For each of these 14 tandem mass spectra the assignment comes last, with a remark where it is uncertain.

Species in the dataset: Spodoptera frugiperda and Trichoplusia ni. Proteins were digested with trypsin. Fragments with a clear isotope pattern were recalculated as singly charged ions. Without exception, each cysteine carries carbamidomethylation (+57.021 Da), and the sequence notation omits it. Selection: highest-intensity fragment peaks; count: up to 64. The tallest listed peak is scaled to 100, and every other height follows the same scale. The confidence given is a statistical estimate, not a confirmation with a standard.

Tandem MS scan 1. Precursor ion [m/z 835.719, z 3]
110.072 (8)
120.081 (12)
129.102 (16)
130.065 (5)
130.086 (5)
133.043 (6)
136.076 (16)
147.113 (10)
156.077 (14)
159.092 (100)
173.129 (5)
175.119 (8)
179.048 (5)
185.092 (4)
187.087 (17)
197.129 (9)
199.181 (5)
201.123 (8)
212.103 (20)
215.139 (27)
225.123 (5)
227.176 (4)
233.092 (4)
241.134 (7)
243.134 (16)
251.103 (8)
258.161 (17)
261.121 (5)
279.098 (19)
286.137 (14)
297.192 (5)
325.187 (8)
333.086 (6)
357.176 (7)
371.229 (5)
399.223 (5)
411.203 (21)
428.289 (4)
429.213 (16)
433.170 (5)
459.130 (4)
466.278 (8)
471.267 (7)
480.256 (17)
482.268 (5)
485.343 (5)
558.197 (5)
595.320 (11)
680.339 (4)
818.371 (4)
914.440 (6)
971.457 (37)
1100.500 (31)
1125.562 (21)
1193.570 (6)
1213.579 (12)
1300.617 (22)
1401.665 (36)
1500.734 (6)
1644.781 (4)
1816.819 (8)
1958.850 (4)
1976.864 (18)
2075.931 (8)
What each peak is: 120.08 is imm F, 129.10 is y1-H2O+, 130.09 is y1-NH3+, 133.04 is imm C(cam), 136.08 is imm Y, 147.11 is y1+, 159.09 is imm W, 173.13 is internal-VT-CO, 201.12 is internal-VT, 215.14 is a2+, 225.12 is b2-H2O+, 243.13 is b2+, 333.09 is internal-CGN(+0.98), 357.18 is internal-IEGG, 411.20 is b3-H2O+, 429.21 is b3+, 466.28 is y3+, 595.32 is y4+, 914.44 is y7+, 971.46 is y8+, 1100.50 is y9+, 1213.58 is y10+, 1300.62 is y11+, 1401.67 is y12+, 1500.73 is y13+, 1644.78 is y15+, 1816.82 is y17+, 1958.85 is y18-H2O+, 1976.86 is y18+, 2075.93 is y19+
Best candidate: ELWVCGN(+0.98)GSVTSIEGGFDEYRK with an M+1 precursor (confidence 0.90)
Modifications: deamidation on N7 | Matched intensity: 63% | Observed mass: 2504.135 Da (M+1 peak)

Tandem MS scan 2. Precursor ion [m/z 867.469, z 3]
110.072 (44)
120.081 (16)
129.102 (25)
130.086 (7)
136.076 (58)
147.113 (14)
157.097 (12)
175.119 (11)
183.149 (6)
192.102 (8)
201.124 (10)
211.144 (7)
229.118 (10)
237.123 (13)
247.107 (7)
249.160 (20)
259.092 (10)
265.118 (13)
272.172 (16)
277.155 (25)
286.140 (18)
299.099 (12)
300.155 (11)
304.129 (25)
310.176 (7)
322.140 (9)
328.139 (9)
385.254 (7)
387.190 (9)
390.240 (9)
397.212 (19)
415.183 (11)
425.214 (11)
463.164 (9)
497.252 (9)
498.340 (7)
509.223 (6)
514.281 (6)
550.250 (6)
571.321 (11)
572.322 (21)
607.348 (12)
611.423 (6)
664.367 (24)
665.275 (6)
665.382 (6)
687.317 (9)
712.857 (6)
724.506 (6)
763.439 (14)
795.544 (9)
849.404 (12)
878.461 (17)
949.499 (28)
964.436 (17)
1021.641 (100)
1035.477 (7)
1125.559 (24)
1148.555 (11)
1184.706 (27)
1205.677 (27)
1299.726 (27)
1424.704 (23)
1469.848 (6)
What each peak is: 110.07 is imm H, 129.10 is y1-H2O+, 130.09 is y1-NH3+, 136.08 is imm Y, 147.11 is y1+, 249.16 is a2+, 277.16 is b2+, 286.14 is internal-ADV, 300.16 is internal-IAD, 310.18 is y2+, 390.24 is b3+, 397.21 is y3+, 607.35 is y5+, 664.37 is y6+, 712.86 is b13++, 763.44 is y7+, 878.46 is y8+, 949.50 is y9+, 1125.56 is b10+, 1424.70 is b13+
Best candidate: YLLAPTHEEAIADLLADVGPLSYK with an M+1 precursor (confidence 0.90)
Modifications: none | Matched intensity: 41% | Observed mass: 2599.385 Da (M+1 peak)

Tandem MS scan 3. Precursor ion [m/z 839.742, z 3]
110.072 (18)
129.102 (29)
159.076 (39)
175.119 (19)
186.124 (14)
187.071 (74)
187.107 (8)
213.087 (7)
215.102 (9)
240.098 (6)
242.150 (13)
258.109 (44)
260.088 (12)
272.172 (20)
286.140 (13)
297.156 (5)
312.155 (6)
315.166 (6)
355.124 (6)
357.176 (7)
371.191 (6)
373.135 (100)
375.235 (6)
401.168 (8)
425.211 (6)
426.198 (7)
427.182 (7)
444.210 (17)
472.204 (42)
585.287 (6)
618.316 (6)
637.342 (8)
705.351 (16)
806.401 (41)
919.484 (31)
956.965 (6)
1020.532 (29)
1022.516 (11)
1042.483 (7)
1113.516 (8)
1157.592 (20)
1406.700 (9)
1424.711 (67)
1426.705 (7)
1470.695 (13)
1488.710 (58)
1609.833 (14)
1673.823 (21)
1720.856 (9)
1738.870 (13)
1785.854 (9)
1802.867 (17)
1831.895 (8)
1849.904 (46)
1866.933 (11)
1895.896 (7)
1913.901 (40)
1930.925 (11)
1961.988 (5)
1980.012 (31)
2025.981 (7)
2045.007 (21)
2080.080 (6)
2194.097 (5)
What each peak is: 110.07 is imm H, 159.08 is a2+, 175.12 is y1+, 186.12 is internal-GK, 187.07 is b2+, 187.11 is internal-DV-CO, 215.10 is internal-DV, 240.10 is b3-H2O+, 242.15 is internal-IQ, 258.11 is b3+, 286.14 is internal-ADV, 297.16 is internal-EGK-H2O, 315.17 is internal-EGK, 355.12 is b4-H2O+, 357.18 is internal-NEL, 371.19 is internal-IQE, 373.14 is b4+, 375.24 is y3+, 444.21 is a5+, 472.20 is b5+, 585.29 is b6+, 618.32 is y5+, 705.35 is y6+, 806.40 is y7+, 919.48 is y8+, 956.97 is y17-H2O++, 1020.53 is y9+, 1022.52 is y18++, 1157.59 is y10+, 1424.71 is y13-CH4SO+, 1470.70 is y13-H2O+, 1488.71 is y13+, 1609.83 is y15-CH4SO+, 1673.82 is y15+, 1738.87 is y16-CH4SO+, 1785.85 is y16-NH3+, 1802.87 is y16+, 1866.93 is y17-CH4SO+, 1913.90 is y17-NH3+, 1930.93 is y17+, 1980.01 is y18-CH4SO+, 2194.10 is y20-CH4SO+
Best candidate: DAADVIQEGKPSM(+15.99)HTITSNELSR with an M+2 precursor (confidence 0.98)
Modifications: oxidation on M13 | Matched intensity: 79% | Observed mass: 2516.204 Da (M+2 peak)

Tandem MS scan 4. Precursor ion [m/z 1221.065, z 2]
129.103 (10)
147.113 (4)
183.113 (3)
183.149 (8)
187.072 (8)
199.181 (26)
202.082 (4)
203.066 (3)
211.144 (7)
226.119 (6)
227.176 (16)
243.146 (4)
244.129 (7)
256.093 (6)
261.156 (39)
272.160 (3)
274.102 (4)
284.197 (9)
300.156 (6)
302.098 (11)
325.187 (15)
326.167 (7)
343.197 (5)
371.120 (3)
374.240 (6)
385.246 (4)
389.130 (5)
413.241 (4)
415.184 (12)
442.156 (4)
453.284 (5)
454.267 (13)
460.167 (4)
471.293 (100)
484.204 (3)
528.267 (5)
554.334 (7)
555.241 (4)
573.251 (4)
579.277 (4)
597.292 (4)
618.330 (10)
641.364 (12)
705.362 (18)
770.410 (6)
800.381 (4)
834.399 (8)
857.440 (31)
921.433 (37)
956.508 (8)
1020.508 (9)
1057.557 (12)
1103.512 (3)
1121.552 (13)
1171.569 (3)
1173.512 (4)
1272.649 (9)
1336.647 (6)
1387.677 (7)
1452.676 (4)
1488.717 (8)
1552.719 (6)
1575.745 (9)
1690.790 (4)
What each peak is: 129.10 is y1-H2O+, 147.11 is y1+, 183.15 is internal-PL-CO, 187.07 is internal-GE, 199.18 is a2+, 202.08 is internal-NS, 203.07 is internal-DS, 211.14 is internal-PL, 227.18 is b2+, 243.15 is y2-H2O+, 244.13 is y2-NH3+, 256.09 is internal-DSA-H2O, 261.16 is y2+, 274.10 is internal-DSA, 284.20 is b3+, 300.16 is internal-LGE, 302.10 is internal-GED, 325.19 is internal-PLN, 374.24 is y3+, 385.25 is a4+, 389.13 is internal-GEDS, 413.24 is b4+, 415.18 is internal-LGED, 453.28 is y4-H2O+, 454.27 is y4-NH3+, 471.29 is y4+, 528.27 is b5+, 554.33 is y5-CH4SO+, 597.29 is b6-H2O+, 618.33 is y5+, 641.36 is y6-CH4SO+, 705.36 is y6+, 770.41 is y7-CH4SO+, 800.38 is b8+, 834.40 is y7+, 857.44 is y8-CH4SO+, 921.43 is y8+, 956.51 is y9-CH4SO+, 1020.51 is y9+, 1057.56 is y10-CH4SO+, 1121.55 is y10+, 1272.65 is y12-CH4SO+, 1336.65 is y12+, 1387.68 is y13-CH4SO+, 1488.72 is y14-CH4SO+, 1552.72 is y14+, 1575.75 is y15-CH4SO+
Best candidate: LLGEDSANSTDSQTVSESM(+15.99)PLNK with an M+2 precursor (confidence 0.99)
Modifications: oxidation on M19 | Matched intensity: 89% | Observed mass: 2440.115 Da (M+2 peak)

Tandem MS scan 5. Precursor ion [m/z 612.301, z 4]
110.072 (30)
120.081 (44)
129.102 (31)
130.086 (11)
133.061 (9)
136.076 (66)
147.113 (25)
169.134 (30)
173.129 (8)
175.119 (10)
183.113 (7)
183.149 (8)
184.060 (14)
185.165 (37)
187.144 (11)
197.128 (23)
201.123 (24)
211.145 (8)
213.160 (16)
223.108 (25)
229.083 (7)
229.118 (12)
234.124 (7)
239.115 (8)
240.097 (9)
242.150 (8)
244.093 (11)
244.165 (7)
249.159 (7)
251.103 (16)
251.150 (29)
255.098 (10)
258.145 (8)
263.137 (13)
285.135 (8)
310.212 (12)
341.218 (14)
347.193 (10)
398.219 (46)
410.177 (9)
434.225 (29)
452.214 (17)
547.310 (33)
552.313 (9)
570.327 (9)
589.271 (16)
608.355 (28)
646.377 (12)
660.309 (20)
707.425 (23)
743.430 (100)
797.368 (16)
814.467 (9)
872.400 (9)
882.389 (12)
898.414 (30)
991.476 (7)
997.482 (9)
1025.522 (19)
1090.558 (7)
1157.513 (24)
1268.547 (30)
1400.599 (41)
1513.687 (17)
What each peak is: 110.07 is imm H, 129.10 is y1-H2O+, 130.09 is y1-NH3+, 136.08 is imm Y, 147.11 is y1+, 185.17 is a2+, 213.16 is b2+, 341.22 is b3+, 452.21 is y3+, 552.31 is b5-H2O+, 570.33 is b5+, 589.27 is y4+, 660.31 is y5+, 797.37 is y6+, 882.39 is y14++, 898.41 is y7+, 997.48 is y8+, 1157.51 is y9+, 1268.55 is y10-NH3+, 1400.60 is y11+, 1513.69 is y12+
Best candidate: VLQQTISYIDQCVTHAHSW(+31.99)K (confidence 0.90)
Modifications: dioxidation on W19 | Matched intensity: 40% | Observed mass: 2445.175 Da

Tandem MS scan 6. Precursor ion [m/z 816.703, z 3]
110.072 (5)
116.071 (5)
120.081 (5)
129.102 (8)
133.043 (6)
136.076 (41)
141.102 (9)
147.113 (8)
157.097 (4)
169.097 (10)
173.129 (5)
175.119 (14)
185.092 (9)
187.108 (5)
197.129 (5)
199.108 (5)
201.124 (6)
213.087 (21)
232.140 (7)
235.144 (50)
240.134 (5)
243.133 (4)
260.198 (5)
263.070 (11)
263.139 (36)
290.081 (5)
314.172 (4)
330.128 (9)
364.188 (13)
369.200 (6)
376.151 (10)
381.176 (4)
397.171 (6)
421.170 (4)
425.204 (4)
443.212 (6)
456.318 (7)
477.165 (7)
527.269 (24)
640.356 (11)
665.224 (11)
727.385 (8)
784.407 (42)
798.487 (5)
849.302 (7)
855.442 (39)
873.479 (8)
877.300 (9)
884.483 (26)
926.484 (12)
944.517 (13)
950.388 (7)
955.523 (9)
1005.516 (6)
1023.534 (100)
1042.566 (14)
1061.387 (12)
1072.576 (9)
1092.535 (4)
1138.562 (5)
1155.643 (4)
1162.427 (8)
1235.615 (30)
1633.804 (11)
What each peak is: 110.07 is imm H, 133.04 is imm C(cam), 136.08 is imm Y, 141.10 is internal-PA-CO, 157.10 is internal-PS-CO, 169.10 is internal-PA, 173.13 is internal-VT-CO, 175.12 is y1+, 185.09 is internal-PS, 199.11 is internal-TP, 201.12 is internal-VT, 213.09 is internal-PD, 232.14 is y2+, 235.14 is a2+, 240.13 is internal-PAA, 263.14 is b2+, 290.08 is internal-CE, 364.19 is b3+, 369.20 is y3+, 376.15 is internal-PDY, 381.18 is internal-PDPA, 397.17 is internal-PSPD, 527.27 is y5+, 640.36 is y6+, 665.22 is internal-PDYCE, 727.39 is y7+, 784.41 is y8+, 855.44 is y9+, 926.48 is y10+, 1005.52 is y11-H2O+, 1023.53 is y11+, 1138.56 is y12+, 1235.62 is y13+
Best candidate: YVTPSPDYCEPDPAAGSLGTHGR with an M+1 precursor (confidence 0.99)
Modifications: only the fixed ones | Matched intensity: 70% | Observed mass: 2447.087 Da (M+1 peak)

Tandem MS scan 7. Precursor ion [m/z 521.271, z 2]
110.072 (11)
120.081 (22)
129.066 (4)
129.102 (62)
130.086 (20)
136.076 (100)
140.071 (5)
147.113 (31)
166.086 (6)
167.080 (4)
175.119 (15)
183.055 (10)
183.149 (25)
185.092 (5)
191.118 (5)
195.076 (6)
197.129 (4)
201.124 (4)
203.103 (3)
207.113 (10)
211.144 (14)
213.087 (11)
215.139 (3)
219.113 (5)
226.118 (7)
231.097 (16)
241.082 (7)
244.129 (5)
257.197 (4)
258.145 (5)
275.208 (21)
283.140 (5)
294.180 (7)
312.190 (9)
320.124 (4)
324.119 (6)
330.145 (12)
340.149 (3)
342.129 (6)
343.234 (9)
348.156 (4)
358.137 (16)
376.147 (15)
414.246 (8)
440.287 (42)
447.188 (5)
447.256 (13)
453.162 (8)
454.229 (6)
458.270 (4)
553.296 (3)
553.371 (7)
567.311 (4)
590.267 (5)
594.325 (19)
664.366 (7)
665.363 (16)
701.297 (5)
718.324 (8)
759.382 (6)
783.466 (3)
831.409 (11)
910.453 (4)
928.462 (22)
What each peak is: 129.10 is y1-H2O+, 130.09 is y1-NH3+, 147.11 is y1+, 231.10 is a2+, 241.08 is b2-H2O+, 342.13 is b3-H2O+, 343.23 is y3+, 440.29 is y4+, 553.37 is y5+, 783.47 is y7+
Best candidate: EETELPPVK (confidence 0.90)
Modifications: none | Matched intensity: 27% | Observed mass: 1040.527 Da

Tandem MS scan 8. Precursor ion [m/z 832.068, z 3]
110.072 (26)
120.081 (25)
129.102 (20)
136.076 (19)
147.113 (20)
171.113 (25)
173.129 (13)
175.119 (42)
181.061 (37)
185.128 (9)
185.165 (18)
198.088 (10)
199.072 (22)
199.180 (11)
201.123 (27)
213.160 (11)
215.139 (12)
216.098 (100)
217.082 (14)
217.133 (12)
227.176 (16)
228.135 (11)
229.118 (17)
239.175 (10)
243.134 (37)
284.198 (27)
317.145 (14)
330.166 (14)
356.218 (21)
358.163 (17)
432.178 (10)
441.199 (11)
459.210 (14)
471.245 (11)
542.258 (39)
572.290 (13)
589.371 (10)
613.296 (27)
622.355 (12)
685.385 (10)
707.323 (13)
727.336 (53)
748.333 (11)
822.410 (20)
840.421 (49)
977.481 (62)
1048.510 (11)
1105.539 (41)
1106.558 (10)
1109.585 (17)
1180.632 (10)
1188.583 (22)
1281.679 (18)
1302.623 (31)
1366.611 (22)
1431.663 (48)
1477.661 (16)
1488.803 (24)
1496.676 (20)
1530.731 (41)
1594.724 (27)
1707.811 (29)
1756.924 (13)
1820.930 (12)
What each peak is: none made
Best candidate: not identified
Observed mass: 2493.182 Da

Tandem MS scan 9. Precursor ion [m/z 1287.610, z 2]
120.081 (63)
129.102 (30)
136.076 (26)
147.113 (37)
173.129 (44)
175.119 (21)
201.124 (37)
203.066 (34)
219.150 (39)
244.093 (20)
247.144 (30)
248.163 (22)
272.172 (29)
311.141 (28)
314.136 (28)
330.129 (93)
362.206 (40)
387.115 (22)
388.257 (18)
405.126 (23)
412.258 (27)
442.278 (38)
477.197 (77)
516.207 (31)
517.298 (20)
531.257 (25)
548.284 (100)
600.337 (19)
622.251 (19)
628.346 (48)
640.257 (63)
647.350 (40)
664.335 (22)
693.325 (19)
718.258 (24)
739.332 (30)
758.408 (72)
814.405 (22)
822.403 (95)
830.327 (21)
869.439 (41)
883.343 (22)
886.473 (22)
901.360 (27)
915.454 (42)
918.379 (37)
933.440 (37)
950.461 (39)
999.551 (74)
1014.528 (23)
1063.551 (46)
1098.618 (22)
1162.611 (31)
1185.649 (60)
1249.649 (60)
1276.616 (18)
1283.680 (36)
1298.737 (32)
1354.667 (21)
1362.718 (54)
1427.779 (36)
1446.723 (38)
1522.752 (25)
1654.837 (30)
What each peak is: 129.10 is y1-H2O+, 136.08 is imm Y, 147.11 is y1+, 173.13 is a2+, 201.12 is b2+, 388.26 is y3+, 405.13 is internal-SDSD, 517.30 is y4+, 600.34 is y5-CH4SO+, 664.34 is y5+, 758.41 is y7-CH4SO+, 822.40 is y7+, 901.36 is b9-NH3+, 918.38 is b9+, 933.44 is y8-NH3+, 950.46 is y8+, 999.55 is y9-CH4SO+, 1063.55 is y9+, 1098.62 is y10-CH4SO+, 1162.61 is y10+, 1185.65 is y11-CH4SO+, 1249.65 is y11+, 1298.74 is y12-CH4SO+, 1362.72 is y12+, 1427.78 is y13-CH4SO+, 1654.84 is y14+
Best candidate: SLSDSDQNAYELSVLQGTM(+15.99)EQIK with an M+2 precursor (confidence 0.99)
Modifications: oxidation on M19 | Matched intensity: 43% | Observed mass: 2573.205 Da (M+2 peak)

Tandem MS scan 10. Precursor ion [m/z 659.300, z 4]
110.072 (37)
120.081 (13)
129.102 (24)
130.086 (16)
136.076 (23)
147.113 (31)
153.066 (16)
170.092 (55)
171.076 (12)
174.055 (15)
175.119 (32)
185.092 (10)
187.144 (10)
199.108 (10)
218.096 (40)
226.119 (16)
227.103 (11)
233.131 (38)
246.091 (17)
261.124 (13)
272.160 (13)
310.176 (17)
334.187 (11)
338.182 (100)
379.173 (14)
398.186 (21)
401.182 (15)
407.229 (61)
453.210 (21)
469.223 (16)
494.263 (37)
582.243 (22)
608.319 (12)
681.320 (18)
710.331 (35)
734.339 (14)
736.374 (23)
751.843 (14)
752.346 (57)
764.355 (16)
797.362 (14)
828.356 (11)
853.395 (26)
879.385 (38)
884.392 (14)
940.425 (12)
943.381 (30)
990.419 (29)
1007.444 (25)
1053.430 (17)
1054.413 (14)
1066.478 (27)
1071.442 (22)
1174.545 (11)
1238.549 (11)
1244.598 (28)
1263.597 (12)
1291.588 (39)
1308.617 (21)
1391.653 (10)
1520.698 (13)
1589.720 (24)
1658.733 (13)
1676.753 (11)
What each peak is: 110.07 is imm H, 129.10 is y1-H2O+, 130.09 is y1-NH3+, 136.08 is imm Y, 147.11 is y1+, 185.09 is internal-SP, 226.12 is internal-PQ, 233.13 is a2+, 261.12 is b2+, 310.18 is y2+, 334.19 is b3-CH4SO+, 398.19 is b3+, 407.23 is y3+, 469.22 is b4+, 494.26 is y4+, 710.33 is b11++, 734.34 is y6-H2O+, 751.84 is b12-H2O++, 752.35 is y6+, 853.40 is y7+, 940.43 is y8+, 1066.48 is b8+, 1263.60 is a10+, 1291.59 is b10+, 1520.70 is b12+, 1589.72 is b13-H2O+, 1676.75 is b14-H2O+
Best candidate: M(+15.99)IHAIEW(+31.99)HPQQTSSSTEESPYK (confidence 0.80)
Observed mass: 2633.171 Da

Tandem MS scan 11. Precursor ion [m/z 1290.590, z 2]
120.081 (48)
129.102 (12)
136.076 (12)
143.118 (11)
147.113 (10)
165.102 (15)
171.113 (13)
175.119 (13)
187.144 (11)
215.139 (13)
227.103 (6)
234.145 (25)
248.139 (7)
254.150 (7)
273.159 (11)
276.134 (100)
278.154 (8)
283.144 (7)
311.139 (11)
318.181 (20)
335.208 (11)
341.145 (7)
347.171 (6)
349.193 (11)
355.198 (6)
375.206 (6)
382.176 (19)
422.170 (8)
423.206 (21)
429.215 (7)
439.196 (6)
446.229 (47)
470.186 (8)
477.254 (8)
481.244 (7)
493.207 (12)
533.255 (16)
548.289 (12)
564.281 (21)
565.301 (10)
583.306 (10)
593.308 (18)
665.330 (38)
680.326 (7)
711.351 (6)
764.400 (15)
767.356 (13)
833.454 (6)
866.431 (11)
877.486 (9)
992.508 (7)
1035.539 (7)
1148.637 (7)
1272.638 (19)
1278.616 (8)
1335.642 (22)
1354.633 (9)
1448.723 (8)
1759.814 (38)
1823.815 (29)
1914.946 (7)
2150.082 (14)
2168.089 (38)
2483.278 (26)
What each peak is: 120.08 is imm F, 129.10 is y1-H2O+, 136.08 is imm Y, 143.12 is a2+, 147.11 is y1+, 171.11 is b2+, 278.15 is y2+, 318.18 is b3+, 341.15 is internal-PEN, 349.19 is y3+, 375.21 is internal-VFQ, 423.21 is internal-FQF, 429.22 is b4-NH3+, 439.20 is internal-QFY, 470.19 is internal-PENE, 477.25 is y4+, 564.28 is y5+, 593.31 is b5+, 665.33 is y6+, 764.40 is y7+, 877.49 is y8+, 992.51 is y9+, 1354.63 is y12+, 1759.81 is y16-CH4SO+, 1823.82 is y16+
Best candidate: AVFQFYPENESQM(+15.99)DLVTSQAMK with an M+1 precursor (confidence 0.98)
Modifications: oxidation on M13 | Matched intensity: 40% | Observed mass: 2579.165 Da (M+1 peak)

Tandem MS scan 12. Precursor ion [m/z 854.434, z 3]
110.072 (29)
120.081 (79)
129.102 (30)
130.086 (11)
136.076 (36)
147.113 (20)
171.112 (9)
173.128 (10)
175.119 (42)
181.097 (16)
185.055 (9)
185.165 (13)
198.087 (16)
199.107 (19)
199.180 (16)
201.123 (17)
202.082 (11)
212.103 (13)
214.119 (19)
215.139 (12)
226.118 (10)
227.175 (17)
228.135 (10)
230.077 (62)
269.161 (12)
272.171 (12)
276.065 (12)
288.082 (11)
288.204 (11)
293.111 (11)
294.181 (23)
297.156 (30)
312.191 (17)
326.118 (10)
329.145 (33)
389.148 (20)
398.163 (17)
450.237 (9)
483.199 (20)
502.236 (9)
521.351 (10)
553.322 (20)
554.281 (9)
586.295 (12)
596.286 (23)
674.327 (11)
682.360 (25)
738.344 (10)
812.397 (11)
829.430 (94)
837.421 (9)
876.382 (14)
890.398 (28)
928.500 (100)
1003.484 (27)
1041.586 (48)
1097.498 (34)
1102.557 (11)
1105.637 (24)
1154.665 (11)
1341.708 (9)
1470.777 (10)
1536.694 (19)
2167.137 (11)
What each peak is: 110.07 is imm H, 120.08 is imm F, 171.11 is internal-LG, 173.13 is internal-SL-CO, 175.12 is y1+, 199.18 is internal-LL-CO, 201.12 is internal-SL, 202.08 is a2+, 227.18 is internal-LL, 230.08 is b2+, 288.20 is y2+, 329.15 is b3+, 398.16 is b4-H2O+, 553.32 is y4+, 682.36 is y5+, 812.40 is y6-NH3+, 829.43 is y6+, 928.50 is y7+, 1003.48 is b18++, 1041.59 is y8+, 1154.67 is y9+
Best candidate: NDVSLLGM(+15.99)DKEDALIVFEQHIR with an M+3 precursor (confidence 0.90)
Modifications: oxidation on M8 | Matched intensity: 51% | Observed mass: 2560.280 Da (M+3 peak)

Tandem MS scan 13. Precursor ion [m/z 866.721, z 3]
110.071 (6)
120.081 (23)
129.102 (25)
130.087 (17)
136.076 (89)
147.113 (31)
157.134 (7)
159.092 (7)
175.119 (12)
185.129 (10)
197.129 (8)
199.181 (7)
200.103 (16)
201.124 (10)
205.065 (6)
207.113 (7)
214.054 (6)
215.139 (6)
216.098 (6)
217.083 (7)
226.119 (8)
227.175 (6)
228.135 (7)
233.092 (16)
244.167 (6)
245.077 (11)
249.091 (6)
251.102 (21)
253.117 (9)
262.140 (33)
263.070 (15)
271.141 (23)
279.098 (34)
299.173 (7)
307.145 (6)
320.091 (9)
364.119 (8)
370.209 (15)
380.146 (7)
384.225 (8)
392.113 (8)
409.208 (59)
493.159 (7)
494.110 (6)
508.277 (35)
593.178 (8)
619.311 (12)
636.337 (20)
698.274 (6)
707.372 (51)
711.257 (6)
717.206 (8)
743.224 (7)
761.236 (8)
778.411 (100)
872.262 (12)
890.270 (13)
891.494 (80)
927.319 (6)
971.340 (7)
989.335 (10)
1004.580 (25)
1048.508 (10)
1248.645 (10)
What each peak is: 120.08 is imm F, 129.10 is y1-H2O+, 130.09 is y1-NH3+, 136.08 is imm Y, 147.11 is y1+, 157.13 is internal-IA-CO, 185.13 is internal-IA, 197.13 is internal-LT-H2O, 199.18 is internal-II-CO, 200.10 is internal-AQ, 215.14 is internal-LT, 216.10 is internal-TN, 217.08 is internal-DT, 227.18 is internal-II, 228.14 is internal-QV, 245.08 is internal-DE, 249.09 is internal-TM(+15.99), 251.10 is a2+, 262.14 is y2+, 263.07 is internal-M(+15.99)D, 271.14 is internal-AAQ, 279.10 is b2+, 299.17 is internal-AQV, 364.12 is internal-TM(+15.99)D, 370.21 is internal-AAQV, 380.15 is b3+, 384.23 is internal-IAAQ, 392.11 is internal-M(+15.99)DE, 409.21 is y3+, 493.16 is internal-TM(+15.99)DE, 508.28 is y4+, 619.31 is y5-NH3+, 636.34 is y5+, 707.37 is y6+, 743.22 is b6-H2O+, 761.24 is b6+, 778.41 is y7+, 872.26 is b7-H2O+, 890.27 is b7+, 891.49 is y8+, 971.34 is b8-H2O+, 989.34 is b8+, 1004.58 is y9+, 1248.65 is y11+
Best candidate: YDTNQDEVLTM(+15.99)DEIIAAQVFDK with an aluminium ion in place of three protons (+23.958 Da) (unlocalised) (confidence 0.90)
Observed mass: 2597.141 Da

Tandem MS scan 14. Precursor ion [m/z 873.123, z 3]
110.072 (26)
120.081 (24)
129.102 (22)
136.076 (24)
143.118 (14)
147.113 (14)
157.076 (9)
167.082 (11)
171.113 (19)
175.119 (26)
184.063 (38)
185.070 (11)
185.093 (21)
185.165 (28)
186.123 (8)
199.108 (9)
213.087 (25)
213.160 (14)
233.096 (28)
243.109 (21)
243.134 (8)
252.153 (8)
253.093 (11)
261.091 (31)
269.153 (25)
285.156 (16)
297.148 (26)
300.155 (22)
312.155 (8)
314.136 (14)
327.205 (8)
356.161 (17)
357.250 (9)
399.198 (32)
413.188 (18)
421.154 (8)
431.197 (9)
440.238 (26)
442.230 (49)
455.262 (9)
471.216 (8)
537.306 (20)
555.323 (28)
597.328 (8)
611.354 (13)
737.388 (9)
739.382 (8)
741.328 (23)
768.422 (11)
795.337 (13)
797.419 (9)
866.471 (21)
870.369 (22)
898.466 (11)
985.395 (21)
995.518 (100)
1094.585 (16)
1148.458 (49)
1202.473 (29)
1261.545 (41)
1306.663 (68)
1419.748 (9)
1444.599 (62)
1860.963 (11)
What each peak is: 110.07 is imm H, 129.10 is y1-H2O+, 147.11 is y1+, 233.10 is a2+, 261.09 is b2+, 285.16 is internal-GIN, 300.16 is internal-ADL, 312.16 is internal-PDV, 314.14 is internal-PTD, 327.21 is internal-INV, 356.16 is b3-H2O+, 399.20 is y3+, 413.19 is b4-H2O+, 431.20 is b4+, 442.23 is internal-PTDK, 597.33 is internal-PTADLV, 611.35 is y5+, 739.38 is b7-H2O+, 797.42 is y7+, 898.47 is y8+, 995.52 is y9+, 1094.59 is y10+, 1306.66 is y12+, 1419.75 is y13+, 1860.96 is y17+
Best candidate: EMLGINVPTDKLPDVPTADLVHDK (confidence 0.99)
Modifications: none | Matched intensity: 42% | Observed mass: 2616.347 Da